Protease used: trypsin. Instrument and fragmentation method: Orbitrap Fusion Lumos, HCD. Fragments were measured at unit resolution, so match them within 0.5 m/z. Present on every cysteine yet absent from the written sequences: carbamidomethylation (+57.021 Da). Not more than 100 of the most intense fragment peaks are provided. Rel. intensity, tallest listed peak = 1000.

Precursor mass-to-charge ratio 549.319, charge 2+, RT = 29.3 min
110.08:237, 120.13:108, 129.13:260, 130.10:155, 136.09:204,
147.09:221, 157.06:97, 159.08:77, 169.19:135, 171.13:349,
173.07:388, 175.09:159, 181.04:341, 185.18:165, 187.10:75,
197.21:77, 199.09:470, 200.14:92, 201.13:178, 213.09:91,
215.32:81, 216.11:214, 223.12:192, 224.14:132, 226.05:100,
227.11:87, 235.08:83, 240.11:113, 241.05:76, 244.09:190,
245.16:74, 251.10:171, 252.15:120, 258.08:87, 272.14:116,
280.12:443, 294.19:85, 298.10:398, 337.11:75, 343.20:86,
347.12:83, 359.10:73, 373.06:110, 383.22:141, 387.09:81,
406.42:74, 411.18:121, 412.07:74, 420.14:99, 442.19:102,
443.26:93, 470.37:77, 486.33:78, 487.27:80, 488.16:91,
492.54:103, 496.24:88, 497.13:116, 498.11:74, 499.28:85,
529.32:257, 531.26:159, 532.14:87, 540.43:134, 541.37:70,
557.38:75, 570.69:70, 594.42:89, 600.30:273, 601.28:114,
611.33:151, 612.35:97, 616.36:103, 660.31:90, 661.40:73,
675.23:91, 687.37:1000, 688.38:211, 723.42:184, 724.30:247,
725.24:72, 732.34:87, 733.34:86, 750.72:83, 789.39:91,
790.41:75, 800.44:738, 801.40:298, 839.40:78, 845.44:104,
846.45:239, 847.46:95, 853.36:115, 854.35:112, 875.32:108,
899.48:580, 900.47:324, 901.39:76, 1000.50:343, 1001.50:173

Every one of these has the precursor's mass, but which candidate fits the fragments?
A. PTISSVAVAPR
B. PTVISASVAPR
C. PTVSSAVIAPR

Candidate B. Looking at matched b and y ions, we get 9 for A, 14 for B and 8 for C.

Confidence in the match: 99%
Explained peaks: 157.06 y1-H2O, 171.13 a2, 175.09 y1, 181.04 b2-H2O, 199.09 b2, 272.14 y2, 280.12 b3-H2O, 298.10 b3, 343.20 y3, 383.22 a4, 411.18 b4, 442.19 y4, 529.32 y5, 540.43 prec-H2O^2+, 600.30 y6, 601.28 y6 isotope, 687.37 y7, 688.38 y7 isotope, 800.44 y8, 801.40 y8 isotope, 899.48 y9, 900.47 y9 isotope, 1000.50 y10, 1001.50 y10 isotope